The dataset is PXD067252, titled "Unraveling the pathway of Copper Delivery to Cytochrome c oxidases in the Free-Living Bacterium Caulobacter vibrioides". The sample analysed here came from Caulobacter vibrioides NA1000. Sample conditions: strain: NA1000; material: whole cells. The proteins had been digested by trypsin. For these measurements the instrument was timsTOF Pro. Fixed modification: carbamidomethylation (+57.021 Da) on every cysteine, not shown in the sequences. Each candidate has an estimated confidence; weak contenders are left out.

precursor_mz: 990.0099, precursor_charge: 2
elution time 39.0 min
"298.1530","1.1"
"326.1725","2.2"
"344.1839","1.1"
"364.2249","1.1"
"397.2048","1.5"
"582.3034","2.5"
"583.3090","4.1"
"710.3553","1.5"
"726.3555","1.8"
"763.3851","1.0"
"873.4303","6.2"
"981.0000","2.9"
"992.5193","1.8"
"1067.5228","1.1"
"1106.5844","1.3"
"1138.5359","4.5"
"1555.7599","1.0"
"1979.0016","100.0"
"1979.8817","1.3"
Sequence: LTELALEAAGHYGAPYFR
Chance of being right: 90%
Precursor mass error: +5.2 ppm; Matched intensity: 91%; Cleavages seen: 7 of 17; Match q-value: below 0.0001; Residues whose order the peaks leave open: L1-E3, L4-A5, L6-A8, G10-H11, G13-A14, P15-R18
Fragment annotation: 326.1725 b3-18, 344.1839 b3, 582.3034 y4, 710.3553 y6, 726.3555 y13(2+), 873.4303 y7, 981.0000 parent-18(2+), 1067.5228 y9, 1106.5844 b11, 1138.5359 y10, 1979.0016 parent